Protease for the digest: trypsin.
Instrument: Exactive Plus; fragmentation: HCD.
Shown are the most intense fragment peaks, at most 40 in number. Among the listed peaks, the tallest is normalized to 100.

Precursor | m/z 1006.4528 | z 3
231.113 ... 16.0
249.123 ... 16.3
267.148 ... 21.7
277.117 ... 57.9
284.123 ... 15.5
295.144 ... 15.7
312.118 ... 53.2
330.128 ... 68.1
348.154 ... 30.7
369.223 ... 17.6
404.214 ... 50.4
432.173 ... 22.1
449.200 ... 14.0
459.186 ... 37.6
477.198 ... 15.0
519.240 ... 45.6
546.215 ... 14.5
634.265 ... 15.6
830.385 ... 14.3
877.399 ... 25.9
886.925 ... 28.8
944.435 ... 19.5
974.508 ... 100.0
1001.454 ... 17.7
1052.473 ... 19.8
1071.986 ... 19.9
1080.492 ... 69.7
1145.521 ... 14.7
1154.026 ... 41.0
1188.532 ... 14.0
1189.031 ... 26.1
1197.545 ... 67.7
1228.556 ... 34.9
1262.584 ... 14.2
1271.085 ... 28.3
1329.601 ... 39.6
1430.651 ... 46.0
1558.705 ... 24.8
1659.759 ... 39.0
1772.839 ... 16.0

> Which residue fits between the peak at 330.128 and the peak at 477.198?
A difference of 147.070 is observed; it matches phenylalanine (F), residue mass 147.068.

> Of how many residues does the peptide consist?
A total of 27 residues.

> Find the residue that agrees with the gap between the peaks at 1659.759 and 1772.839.
Gap of 113.080 observed, consistent with residue mass 113.084 for leucine or isoleucine (L/I).

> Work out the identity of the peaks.
231.113 internal TF-H2O, 249.123 internal TF, 267.148 internal FF-CO, 277.117 internal EF, 295.144 internal FF, 312.118 b3-H2O, 330.128 b3, 348.154 internal AEF, 404.214 y4, 449.200 a4, 459.186 b4-H2O, 477.198 b4, 519.240 y5, 634.265 y6, 830.385 y15(2+), 877.399 y8, 886.925 y16(2+), 944.435 y17(2+), 1001.454 y18(2+), 1071.986 y20-NH3(2+), 1080.492 y20(2+), 1145.521 y21-NH3(2+), 1154.026 y21(2+), 1188.532 y22-H2O(2+), 1189.031 y22-NH3(2+), 1197.545 y22(2+), 1228.556 y11, 1271.085 y23(2+), 1329.601 y12, 1430.651 y13, 1558.705 y14, 1659.759 y15, 1772.839 y16

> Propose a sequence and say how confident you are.
EAEFFSFGTNDLTQTTFGFSRDDAEGK 99%

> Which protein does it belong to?
Pyruvate, phosphate dikinase (Moth_0607, Q2RKV2), residues 765 to 791 (shared; other genes: 1).

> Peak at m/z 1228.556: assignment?
m/z 1228.556 corresponds to y11, i.e. the last 11 residues (FGFSRDDAEGK), charge 1+.

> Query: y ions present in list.
y4, y5, y6, y8, y11, y12, y13, y14, y15, y16, y17, y18, y20, y21, y22 and y23.

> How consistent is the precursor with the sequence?
m/z calculated: 1006.4527. Resulting error: +0.1 ppm.